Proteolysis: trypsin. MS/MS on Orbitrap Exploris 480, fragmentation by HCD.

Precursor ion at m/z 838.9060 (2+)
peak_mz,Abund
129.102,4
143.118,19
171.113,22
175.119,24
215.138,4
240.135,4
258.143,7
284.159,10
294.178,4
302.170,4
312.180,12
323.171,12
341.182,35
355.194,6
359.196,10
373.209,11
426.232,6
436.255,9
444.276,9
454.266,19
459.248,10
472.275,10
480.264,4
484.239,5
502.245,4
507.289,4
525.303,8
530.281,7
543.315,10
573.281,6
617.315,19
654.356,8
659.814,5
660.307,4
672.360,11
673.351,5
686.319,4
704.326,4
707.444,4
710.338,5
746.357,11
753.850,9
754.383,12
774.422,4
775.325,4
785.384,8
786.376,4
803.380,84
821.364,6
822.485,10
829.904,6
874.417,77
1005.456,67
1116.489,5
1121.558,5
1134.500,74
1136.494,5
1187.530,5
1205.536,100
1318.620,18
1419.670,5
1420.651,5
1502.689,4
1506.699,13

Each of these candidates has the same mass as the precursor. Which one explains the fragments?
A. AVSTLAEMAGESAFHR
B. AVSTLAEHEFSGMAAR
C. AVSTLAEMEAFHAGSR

A; AVSTLAEMAGESAFHR. The b and y ion matches total 23 for A, 18 for B and 19 for C.

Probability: 0.99
Annotated peaks:
| m/z | ion |
|---|---|
| 1205.536 | y_11 |
| 803.380 | y_7 |
| 1134.500 | y_10 |
| 1005.456 | y_9 |
| 341.182 | b_4-18 |
| 175.119 | y_1 |
| 171.113 | b_2 |
| 143.118 | a_2 |
| 617.315 | y_5 |
| 454.266 | b_5-18 |
| 1318.620 | y_12 |
| 1506.699 | y_14 |
| 312.180 | y_2 |
| 672.360 | b_7 |
| 746.357 | y_6 |
| 373.209 | internal STLA |
| 459.248 | y_3 |
| 472.275 | b_5 |
| 543.315 | b_6 |
| 284.159 | internal STL-18 |
| 359.196 | b_4 |
| 753.850 | y_14^2 |
| 785.384 | b_8-18 |
| 525.303 | b_6-18 |
| 530.281 | y_4 |
| 258.143 | b_3 |
| 829.904 | prec-18^2 |
| 1419.670 | y_13 |
| 1116.489 | y_10-18 |
| 659.814 | y_12^2 |
| 710.338 | y_13^2 |
| 1187.530 | y_11-18 |
| 1502.689 | b_15 |
| 215.138 | internal TL |
| 302.170 | internal STL |
| 240.135 | b_3-18 |